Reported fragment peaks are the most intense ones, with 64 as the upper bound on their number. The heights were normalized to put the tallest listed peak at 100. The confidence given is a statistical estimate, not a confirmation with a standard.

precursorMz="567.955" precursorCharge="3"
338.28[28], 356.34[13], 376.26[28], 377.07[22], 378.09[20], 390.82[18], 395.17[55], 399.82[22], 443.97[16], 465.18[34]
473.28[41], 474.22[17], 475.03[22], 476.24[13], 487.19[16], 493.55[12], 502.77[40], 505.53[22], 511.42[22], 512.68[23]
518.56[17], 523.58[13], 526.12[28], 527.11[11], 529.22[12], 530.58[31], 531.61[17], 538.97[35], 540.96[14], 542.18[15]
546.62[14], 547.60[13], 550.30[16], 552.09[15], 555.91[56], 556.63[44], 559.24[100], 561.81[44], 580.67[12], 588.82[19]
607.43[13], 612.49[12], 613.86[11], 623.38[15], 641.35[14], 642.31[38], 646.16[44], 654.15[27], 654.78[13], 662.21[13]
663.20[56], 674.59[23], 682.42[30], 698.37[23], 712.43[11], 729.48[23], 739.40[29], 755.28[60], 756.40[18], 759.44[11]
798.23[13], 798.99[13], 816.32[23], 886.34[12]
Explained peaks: 338.28: y2 +YR, 395.17: y3 +G, 542.18: y4 +M(+15.99), 641.35: y5 +V, 698.37: y6 +G, 755.28: y7 +G, 886.34: y8 +M, 443.97: y8(2+), 487.19: y9(2+) +S, 530.58: y10(2+) +S, 529.22: b3 +(+229.16)-LDA, 642.31: b4 +L, 729.48: b5 +S, 816.32: b6 +S, 502.77: b8(2+) +MG, 465.18: b7-18(2+), 756.40: y7 M+1
Sequence: (+229.16)-LDALSSMGGVM(+15.99)GYR 0.98
Mods: a TMT 6/10/11-plex tag on the N-terminus and oxidation on M11
Bond coverage: 10 of 13
Observed mass: 1700.843 Da

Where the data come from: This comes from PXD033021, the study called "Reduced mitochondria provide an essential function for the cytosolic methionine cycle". The biological source of the sample is Paratrimastix pyriformis. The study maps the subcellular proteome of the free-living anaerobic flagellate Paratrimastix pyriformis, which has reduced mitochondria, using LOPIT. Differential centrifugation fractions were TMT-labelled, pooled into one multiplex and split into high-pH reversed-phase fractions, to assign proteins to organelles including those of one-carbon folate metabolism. Recorded for this sample: material: cells; tmt channels: differential centrifugation subcellular fractions (LOPIT). The digesting enzyme was trypsin. Spectra were recorded on Orbitrap Fusion using CID fragmentation. The fragment scans are low resolution (about ±0.5 m/z).